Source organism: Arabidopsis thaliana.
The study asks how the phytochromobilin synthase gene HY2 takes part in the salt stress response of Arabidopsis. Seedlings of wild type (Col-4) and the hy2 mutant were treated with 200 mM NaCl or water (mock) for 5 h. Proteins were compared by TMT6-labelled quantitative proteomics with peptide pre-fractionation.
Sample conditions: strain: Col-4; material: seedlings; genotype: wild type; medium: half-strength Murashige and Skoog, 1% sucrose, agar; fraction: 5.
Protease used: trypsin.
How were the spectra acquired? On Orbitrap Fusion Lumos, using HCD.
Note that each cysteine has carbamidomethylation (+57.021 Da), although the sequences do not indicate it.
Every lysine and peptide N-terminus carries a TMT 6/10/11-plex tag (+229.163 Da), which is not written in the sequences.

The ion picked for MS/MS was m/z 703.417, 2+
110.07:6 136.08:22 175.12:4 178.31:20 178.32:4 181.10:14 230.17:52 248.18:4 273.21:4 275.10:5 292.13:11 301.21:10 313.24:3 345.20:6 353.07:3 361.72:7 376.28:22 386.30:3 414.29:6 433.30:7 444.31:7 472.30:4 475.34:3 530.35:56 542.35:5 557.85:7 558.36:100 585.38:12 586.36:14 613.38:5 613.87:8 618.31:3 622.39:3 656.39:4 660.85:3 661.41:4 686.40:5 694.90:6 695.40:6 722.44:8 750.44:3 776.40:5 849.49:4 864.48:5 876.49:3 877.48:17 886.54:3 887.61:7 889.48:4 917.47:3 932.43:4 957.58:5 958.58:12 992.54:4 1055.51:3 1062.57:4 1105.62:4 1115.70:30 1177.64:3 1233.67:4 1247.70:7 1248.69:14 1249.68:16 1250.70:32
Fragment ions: whole tag 230.17, a1 273.21, b1 301.21, y1 376.28, a2 386.30, b2 414.29, b3 542.35, b4 656.39, prec-NH3^2+ 694.90, prec-NH3^2+ M+1 695.40, y4 750.44, y5 864.48, a6 889.48, b6 917.47, y6 992.54, y7 1105.62
Matches:
1. ALQNTCLK (fairly high)
Calculated mass: 1404.8165 Da
Cleavages seen: 6 of 7
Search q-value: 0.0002
Neutral mass: 1404.819 Da
Residues whose order the peaks leave open: T5-C6